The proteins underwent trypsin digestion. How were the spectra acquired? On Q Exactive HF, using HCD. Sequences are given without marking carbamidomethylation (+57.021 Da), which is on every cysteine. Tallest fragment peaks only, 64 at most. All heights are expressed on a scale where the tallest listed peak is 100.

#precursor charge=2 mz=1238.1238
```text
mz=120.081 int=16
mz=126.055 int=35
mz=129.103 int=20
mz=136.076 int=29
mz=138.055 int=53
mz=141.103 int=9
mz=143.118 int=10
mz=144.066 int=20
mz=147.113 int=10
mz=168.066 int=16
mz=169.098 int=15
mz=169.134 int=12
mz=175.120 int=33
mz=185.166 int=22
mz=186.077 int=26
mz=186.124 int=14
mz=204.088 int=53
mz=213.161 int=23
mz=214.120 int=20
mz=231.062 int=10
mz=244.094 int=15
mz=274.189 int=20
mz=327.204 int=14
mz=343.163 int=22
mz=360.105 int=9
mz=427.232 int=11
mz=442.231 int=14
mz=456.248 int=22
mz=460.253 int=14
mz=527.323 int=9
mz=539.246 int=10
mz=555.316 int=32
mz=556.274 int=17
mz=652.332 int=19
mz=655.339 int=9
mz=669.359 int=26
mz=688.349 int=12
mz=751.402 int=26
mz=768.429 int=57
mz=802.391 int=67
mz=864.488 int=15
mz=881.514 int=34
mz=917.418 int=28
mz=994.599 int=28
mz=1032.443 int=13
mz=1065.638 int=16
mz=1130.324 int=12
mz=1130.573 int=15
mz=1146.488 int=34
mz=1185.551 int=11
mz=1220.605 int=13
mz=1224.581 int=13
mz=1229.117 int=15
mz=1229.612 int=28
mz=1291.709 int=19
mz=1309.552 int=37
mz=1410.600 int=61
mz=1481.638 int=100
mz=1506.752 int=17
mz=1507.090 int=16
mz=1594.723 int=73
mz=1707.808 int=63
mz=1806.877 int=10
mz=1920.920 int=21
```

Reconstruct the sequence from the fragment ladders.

The precursor at m/z 1238.1238 with charge 2+ has a neutral mass of 2474.233 Da.

y series, C-terminal end first, starting from the mass of water plus a proton (19.018):
y1 175.120: +156.102 = R
y2 274.189: +99.069 = V
y(n) 460.253: +186.064 = a gap that could be W, or A + D, or E + G
y(n) 688.349: +228.096 = a gap that could be D + L/I, or E + V, or M + P, or N + N
y(n) 802.391: +114.042 = possibly N, or G + G
y(n) 917.418: +115.027 = D
y(n) 1032.443: +115.025 = D
y(n) 1146.488: +114.045 = N
y(n) 1309.552: +163.064 = Y
y(n) 1410.600: +101.048 = T
y(n) 1481.638: +71.038 = A
y(n) 1594.723: +113.085 = L/I
y(n) 1707.808: +113.085 = L/I
y(n) 1806.877: +99.069 = V
y(n) 1920.920: +114.043 = N
Taking the last y ion from MH+ leaves 554.32 = a gap, not read here

We read the b series from the N-terminus, starting from a proton (1.007):
b2 213.161: +212.154 = a gap that could be L/I + V
b4 456.248: +243.087 = a gap that could be D + Q, or E + N, or G + W
b5 555.316: +99.068 = V
b6 669.359: +114.043 = N
b7 768.429: +99.070 = V
b8 881.514: +113.085 = L/I
b9 994.599: +113.085 = L/I
b10 1065.638: +71.039 = A

Putting the steps together: [212.154 Da][243.087 Da]VNVLLATYNDD[114.042 Da][228.096 Da][186.064 Da]VR. This is not a full sequence. Leu and Ile weigh the same, so both are written L.

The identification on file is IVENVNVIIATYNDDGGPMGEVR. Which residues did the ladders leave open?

212.154 Da is IV, whose residues add up to 212.152.
243.087 Da is EN, whose residues add up to 243.086.
114.042 Da is GG, whose residues add up to 114.043.
228.096 Da is PM, whose residues add up to 228.093.
186.064 Da is GE, whose residues add up to 186.064.
Total: 2474.211 Da calculated, 2474.233 Da from the precursor.

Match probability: 0.99
Peak assignments:
y1	175.120
y2	274.189
y4	460.253
y6	688.349
y8	802.391
y9	917.418
y10	1032.443
y11	1146.488
y12	1309.552
y13	1410.600
y14	1481.638
y15	1594.723
y16	1707.808
y17	1806.877
y18	1920.920
b2	213.161
b4	456.248
b5	555.316
b6	669.359
b7	768.429
b8	881.514
b9	994.599
b10	1065.638
b6-NH3	652.332
b7-NH3	751.402
b8-NH3	864.488
a2	185.166
a5	527.323
p-H2O²⁺	1229.117
p-NH3²⁺	1229.612
internal NV-CO	186.124
internal NV	214.120
internal DD	231.062
internal EN	244.094
internal NVI	327.204
internal VEN	343.163
internal NVNV	427.232
internal VENV	442.231
Y immonium	136.076